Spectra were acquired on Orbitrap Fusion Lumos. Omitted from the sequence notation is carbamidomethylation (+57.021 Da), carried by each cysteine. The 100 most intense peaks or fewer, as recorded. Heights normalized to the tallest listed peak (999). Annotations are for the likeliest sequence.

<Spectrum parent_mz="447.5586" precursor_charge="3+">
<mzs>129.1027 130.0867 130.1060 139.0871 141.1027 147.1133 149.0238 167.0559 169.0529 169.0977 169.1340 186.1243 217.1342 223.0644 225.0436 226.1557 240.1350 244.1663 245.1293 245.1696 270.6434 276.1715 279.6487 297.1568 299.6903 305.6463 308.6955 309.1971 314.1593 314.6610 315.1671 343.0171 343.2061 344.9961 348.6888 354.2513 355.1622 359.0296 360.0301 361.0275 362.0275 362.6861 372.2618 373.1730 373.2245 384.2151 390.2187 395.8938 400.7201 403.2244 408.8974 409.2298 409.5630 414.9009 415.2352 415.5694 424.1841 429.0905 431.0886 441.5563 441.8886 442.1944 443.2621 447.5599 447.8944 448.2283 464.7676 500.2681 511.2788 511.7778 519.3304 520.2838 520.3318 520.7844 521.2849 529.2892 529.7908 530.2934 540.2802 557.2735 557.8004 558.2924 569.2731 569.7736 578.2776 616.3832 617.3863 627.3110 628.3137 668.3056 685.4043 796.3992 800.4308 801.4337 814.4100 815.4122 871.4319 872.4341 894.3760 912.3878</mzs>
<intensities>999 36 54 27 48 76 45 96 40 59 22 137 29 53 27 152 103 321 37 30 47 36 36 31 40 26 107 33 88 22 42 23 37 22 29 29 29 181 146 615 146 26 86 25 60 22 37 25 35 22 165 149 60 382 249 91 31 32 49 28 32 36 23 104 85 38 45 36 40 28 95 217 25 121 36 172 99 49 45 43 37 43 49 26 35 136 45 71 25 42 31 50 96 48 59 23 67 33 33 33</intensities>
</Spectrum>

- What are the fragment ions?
  y1 +K: 147.1133
y2 +P: 244.1663
y3 +K: 372.2618
y4 +F: 519.3304
y5 +P: 616.3832
y5++: 308.6955
y9++: 578.2776
b2 +GK: 186.1243
b3 +E: 315.1671
b4 +K: 443.2621
b5 +D: 558.2924
b5++: 279.6487
y1-H2O: 129.1027
y1-NH3: 130.0867
y2-H2O: 226.1557
y3-H2O: 354.2513
y6-H3PO4: 685.4043
y6-H3PO4++: 343.2061
y7-H3PO4: 800.4308
y7-H3PO4++: 400.7201
y8-H3PO4++: 464.7676
y9-H3PO4++: 529.2892
y9-H2O++: 569.2731
b2-NH3: 169.0977
b3-H2O: 297.1568
b5-H2O: 540.2802
b5-H2O++: 270.6434
b6-H3PO4: 627.3110
b6-H3PO4++: 314.1593
b7-H3PO4++: 362.6861
b8-H3PO4: 871.4319
b9-H3PO4++: 500.2681
a5: 530.2934
prec-H3PO4+++: 414.9009
prec-H2O+++: 441.5563
prec-NH3+++: 441.8886
prec+++: 447.5599
internal EKD-H2O: 355.1622
internal EKD: 373.1730
internal PFK: 373.2245
y1-H2O 13C: 130.1060
y2 13C: 245.1696
y5++ 13C: 309.1971
b6-H3PO4++ 13C: 314.6610
prec-H3PO4+++ 13C: 415.2352
prec-H3PO4+++ 13C2: 415.5694
prec+++ 13C: 447.8944
prec+++ 13C2: 448.2283
y4 13C: 520.3318
y9-H3PO4++ 13C: 529.7908
y9-H2O++ 13C: 569.7736
y5 13C: 617.3863
b6-H3PO4 13C: 628.3137
y7-H3PO4 13C: 801.4337
b8-H3PO4 13C: 872.4341

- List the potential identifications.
  GKEKDS[+79.9663]PFKPK
Assignment confidence: 99%
Other candidates: -